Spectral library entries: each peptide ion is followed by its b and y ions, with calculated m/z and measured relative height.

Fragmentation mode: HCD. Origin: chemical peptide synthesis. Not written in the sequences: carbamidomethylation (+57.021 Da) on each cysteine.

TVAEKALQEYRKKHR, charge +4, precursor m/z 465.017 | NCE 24
201.123	80	b2
444.270	10	y6²⁺
486.288	30	y11³⁺
529.298	30	b5
552.981	999	y13³⁺
572.820	10	y8²⁺
586.004	70	y14³⁺
664.881	30	y10²⁺
728.928	20	y11²⁺

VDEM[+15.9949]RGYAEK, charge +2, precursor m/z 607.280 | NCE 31
147.113	999	y1
215.103	330	b2
276.155	380	y2
344.145	80	b3
347.193	300	y3
434.187	20	b7²⁺
435.711	240	y7²⁺
469.705	60	b8²⁺
500.232	879	y8²⁺
510.256	20	y4
557.745	480	y9²⁺
567.277	150	y5
647.282	70	b5
704.303	60	b6
723.378	60	y6
867.367	280	b7
870.414	80	y7
938.404	529	b8
999.456	110	y8
1067.446	659	b9
1114.483	120	y9

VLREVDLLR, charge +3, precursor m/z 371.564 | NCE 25
175.119	60	y1
201.147	10	y3²⁺
213.160	20	b2
249.655	20	b4²⁺
288.203	140	y2
356.703	30	b6²⁺
401.287	170	y3
450.767	340	y7²⁺
498.303	190	b4
507.309	999	y8²⁺
516.314	180	y4
597.372	20	b5
712.399	50	b6

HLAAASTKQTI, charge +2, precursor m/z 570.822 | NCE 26
132.102	40	y1
233.150	130	y2
251.150	999	b2
322.187	130	b3
361.208	80	y3
393.224	120	b4
445.751	200	y9²⁺
454.751	230	b9²⁺
464.262	120	b5
489.303	70	y4
505.275	450	b10²⁺
551.294	80	b6
590.351	30	y5
652.341	100	b7
677.383	70	y6
748.420	110	y7
780.436	330	b8
819.457	200	y8
890.494	879	y9
908.495	80	b9
1003.578	150	y10
1009.543	20	b10